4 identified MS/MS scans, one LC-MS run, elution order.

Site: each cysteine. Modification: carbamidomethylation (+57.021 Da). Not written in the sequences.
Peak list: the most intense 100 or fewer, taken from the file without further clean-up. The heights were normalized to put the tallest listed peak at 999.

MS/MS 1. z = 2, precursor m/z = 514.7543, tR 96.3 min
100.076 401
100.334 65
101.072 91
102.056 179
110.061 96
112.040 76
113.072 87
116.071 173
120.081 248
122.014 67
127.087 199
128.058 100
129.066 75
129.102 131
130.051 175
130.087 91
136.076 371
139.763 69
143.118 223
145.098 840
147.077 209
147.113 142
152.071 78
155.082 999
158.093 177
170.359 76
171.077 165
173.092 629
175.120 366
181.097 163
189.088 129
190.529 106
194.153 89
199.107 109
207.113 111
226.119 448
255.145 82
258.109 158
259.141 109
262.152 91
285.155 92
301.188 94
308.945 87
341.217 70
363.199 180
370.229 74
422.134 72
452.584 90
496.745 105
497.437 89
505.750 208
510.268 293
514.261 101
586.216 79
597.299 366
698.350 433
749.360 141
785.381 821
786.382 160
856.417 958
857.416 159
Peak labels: 175.12 [y1]; 363.20 [y3]; 510.27 [y4]; 597.30 [y5]; 698.35 [y6]; 785.38 [y7]; 856.42 [y8]; 173.09 [b2]; 158.09 [y1-NH3]; 259.14 [y2-NH3]; 155.08 [b2-H2O]; 226.12 [b3-H2O]; 145.10 [a2]; 505.75 [p-H2O++]; 171.08 [int(ST-H2O)]; 189.09 [int(ST)]; 120.08 [F immonium]; 786.38 [y7 isotope]; 857.42 [y8 isotope]
Suggested sequence: ATASTSFSTR
Certainty: very high, 99%
Not ruled out: none close

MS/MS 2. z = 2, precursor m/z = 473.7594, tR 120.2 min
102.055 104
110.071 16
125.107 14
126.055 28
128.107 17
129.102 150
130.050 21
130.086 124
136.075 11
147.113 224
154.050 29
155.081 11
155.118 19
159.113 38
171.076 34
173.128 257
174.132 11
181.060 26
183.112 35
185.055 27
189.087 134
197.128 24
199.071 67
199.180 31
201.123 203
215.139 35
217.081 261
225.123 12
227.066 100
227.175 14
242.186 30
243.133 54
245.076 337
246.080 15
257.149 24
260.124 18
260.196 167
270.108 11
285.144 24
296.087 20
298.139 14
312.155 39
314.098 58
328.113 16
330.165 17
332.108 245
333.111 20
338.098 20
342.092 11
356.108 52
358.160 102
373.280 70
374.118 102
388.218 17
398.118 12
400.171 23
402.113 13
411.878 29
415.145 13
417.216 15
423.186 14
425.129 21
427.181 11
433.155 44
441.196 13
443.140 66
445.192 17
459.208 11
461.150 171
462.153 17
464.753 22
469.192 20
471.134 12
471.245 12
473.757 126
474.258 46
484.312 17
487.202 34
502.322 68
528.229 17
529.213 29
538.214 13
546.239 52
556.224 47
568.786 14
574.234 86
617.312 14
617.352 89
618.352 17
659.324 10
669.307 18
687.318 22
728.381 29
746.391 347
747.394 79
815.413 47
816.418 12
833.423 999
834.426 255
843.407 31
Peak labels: 147.11 [y1]; 260.20 [y2]; 373.28 [y3]; 502.32 [y4]; 617.35 [y5]; 746.39 [y6]; 833.42 [y7]; 417.22 [y7++]; 201.12 [b2]; 330.17 [b3]; 445.19 [b4]; 574.23 [b5]; 687.32 [b6]; 129.10 [y1-H2O]; 130.09 [y1-NH3]; 242.19 [y2-H2O]; 484.31 [y4-H2O]; 728.38 [y6-H2O]; 815.41 [y7-H2O]; 183.11 [b2-H2O]; 312.16 [b3-H2O]; 427.18 [b4-H2O]; 556.22 [b5-H2O]; 669.31 [b6-H2O]; 173.13 [a2]; 546.24 [a5]; 659.32 [a6]; 464.75 [p-H2O++]; 473.76 [p++]; 189.09 [int(SE-CO)]; 199.07 [int(SE-H2O)]; 199.18 [int(LL-CO)]; 215.14 [int(EL-CO)]; 217.08 [int(SE)]; 225.12 [int(EL-H2O)]; 227.07 [int(ED-H2O)]; 227.18 [int(LL)]; 243.13 [int(EL)]; 245.08 [int(ED)]; 314.10 [int(SED-H2O)]; 332.11 [int(SED)]; 356.11 [int(EDE-H2O)]; 358.16 [int(DEL)]; 374.12 [int(EDE)]; 461.15 [int(SEDE)]; 471.25 [int(DELL)]; 487.20 [int(EDEL)]; 102.06 [E immonium]; 174.13 [a2 isotope]; 246.08 [int(ED) isotope]; 333.11 [int(SED) isotope]; 462.15 [int(SEDE) isotope]; 474.26 [p++ isotope]; 618.35 [y5 isotope]; 747.39 [y6 isotope]; 816.42 [y7-H2O isotope]; 834.43 [y7 isotope]
Suggested sequence: ISEDELLK
Certainty: very high, 99%
Not ruled out: none close

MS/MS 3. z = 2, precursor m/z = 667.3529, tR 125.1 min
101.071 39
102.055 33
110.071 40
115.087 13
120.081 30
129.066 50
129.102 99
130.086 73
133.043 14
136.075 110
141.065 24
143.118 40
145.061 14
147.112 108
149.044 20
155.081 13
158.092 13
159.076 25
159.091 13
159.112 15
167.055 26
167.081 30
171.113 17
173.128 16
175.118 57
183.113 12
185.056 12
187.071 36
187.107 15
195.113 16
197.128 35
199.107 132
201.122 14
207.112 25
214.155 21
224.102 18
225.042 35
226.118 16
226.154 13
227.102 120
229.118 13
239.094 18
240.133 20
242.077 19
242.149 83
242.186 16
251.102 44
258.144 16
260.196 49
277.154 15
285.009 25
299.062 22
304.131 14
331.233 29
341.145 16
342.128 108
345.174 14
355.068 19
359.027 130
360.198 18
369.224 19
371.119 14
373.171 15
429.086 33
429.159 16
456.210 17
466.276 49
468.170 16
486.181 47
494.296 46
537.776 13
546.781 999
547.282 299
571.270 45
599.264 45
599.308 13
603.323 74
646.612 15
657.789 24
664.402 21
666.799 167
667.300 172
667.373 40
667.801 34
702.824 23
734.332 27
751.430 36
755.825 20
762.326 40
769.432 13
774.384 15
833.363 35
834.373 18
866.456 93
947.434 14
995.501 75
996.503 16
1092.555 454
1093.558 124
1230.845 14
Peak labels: 147.11 [y1]; 260.20 [y2]; 331.23 [y3]; 494.30 [y4]; 664.40 [y6]; 751.43 [y7]; 866.46 [y8]; 995.50 [y9]; 1092.56 [y10]; 546.78 [y10++]; 603.32 [y11++]; 129.07 [b2]; 242.15 [b3]; 129.10 [y1-H2O]; 130.09 [y1-NH3]; 242.19 [y2-H2O]; 537.78 [y10-H2O++]; 101.07 [a2]; 214.16 [a3]; 143.12 [int(GI-CO)]; 145.06 [int(SG)]; 171.11 [int(GI)]; 199.11 [int(PE-CO)]; 227.10 [int(PE)]; 240.13 [int(SGI-H2O)]; 258.14 [int(SGI)]; 277.15 [int(IY)]; 342.13 [int(PED)]; 373.17 [int(DSGI)]; 429.16 [int(PEDS)]; 486.18 [int(PEDSG)]; 599.26 [int(PEDSGI)]; 102.06 [E immonium]; 136.08 [Y immonium]; 547.28 [y10++ isotope]; 996.50 [y9 isotope]; 1093.56 [y10 isotope]
Suggested sequence: GAIPEDSGIYAIK
Certainty: very high, 99%
Not ruled out: none close

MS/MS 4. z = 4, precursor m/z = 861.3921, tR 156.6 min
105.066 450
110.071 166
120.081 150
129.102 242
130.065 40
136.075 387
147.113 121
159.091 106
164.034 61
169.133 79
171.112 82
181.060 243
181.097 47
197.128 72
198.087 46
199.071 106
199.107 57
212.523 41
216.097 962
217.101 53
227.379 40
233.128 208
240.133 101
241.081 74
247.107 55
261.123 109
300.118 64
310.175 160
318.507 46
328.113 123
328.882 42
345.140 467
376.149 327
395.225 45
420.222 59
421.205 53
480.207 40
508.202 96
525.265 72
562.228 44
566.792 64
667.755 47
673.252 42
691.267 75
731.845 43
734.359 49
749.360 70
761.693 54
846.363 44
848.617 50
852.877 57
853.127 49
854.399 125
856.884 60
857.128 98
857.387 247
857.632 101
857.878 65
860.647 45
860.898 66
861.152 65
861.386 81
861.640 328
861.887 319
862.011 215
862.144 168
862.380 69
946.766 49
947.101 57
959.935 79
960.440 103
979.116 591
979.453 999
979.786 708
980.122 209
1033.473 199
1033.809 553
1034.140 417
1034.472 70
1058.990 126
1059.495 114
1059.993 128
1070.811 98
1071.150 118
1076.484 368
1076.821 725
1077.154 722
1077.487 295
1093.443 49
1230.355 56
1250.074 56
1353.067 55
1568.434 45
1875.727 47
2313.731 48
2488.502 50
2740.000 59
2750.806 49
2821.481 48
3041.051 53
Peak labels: 147.11 [y1]; 310.18 [y2]; 525.27 [y4]; 731.85 [y13++]; 959.94 [y17++]; 1058.99 [y19++]; 946.77 [y24+++]; 979.12 [y25+++]; 1033.47 [y26+++]; 1076.48 [y27+++]; 216.10 [b2]; 345.14 [b3]; 508.20 [b4]; 129.10 [y1-H2O]; 420.22 [y3-H2O]; 421.21 [y3-NH3]; 852.88 [y15-H2O++]; 198.09 [b2-H2O]; 199.07 [b2-NH3]; 328.11 [b3-NH3]; 480.21 [a4]; 856.88 [p-H2O++++]; 857.13 [p-NH3++++]; 861.39 [p++++]; 169.13 [int(PV-CO)]; 171.11 [int(PT-CO)]; 181.10 [int(PT-H2O)]; 197.13 [int(PV)]; 199.11 [int(PT)]; 233.13 [int(YP-CO)]; 261.12 [int(YP)]; 376.15 [int(PYD)]; 395.23 [int(PTPV)]; 562.23 [int(PYDW)]; 691.27 [int(PYDWE)]; 110.07 [H immonium]; 136.08 [Y immonium]; 159.09 [W immonium]; 217.10 [b2 isotope]; 857.39 [p-NH3++++ isotope]; 857.63 [p-NH3++++ 2nd isotope]; 857.88 [p-NH3++++ 3rd isotope]; 947.10 [y24+++ isotope]; 960.44 [y17++ isotope]; 979.45 [y25+++ isotope]; 979.79 [y25+++ 2nd isotope]; 980.12 [y25+++ 3rd isotope]; 1033.81 [y26+++ isotope]; 1034.14 [y26+++ 2nd isotope]; 1034.47 [y26+++ 3rd isotope]; 1059.50 [y19++ isotope]; 1059.99 [y19++ 2nd isotope]; 1076.82 [y27+++ isotope]; 1077.15 [y27+++ 2nd isotope]; 1077.49 [y27+++ 3rd isotope]
Suggested sequence: SQEYPYDWEKPTPVMESDEHGADLLSQYK
Certainty: high, 90%
Not ruled out: none close

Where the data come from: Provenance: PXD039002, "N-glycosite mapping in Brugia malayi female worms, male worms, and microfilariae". The sample originates from Brugia malayi. Cleavage enzyme: trypsin. MS/MS acquired on Q Exactive.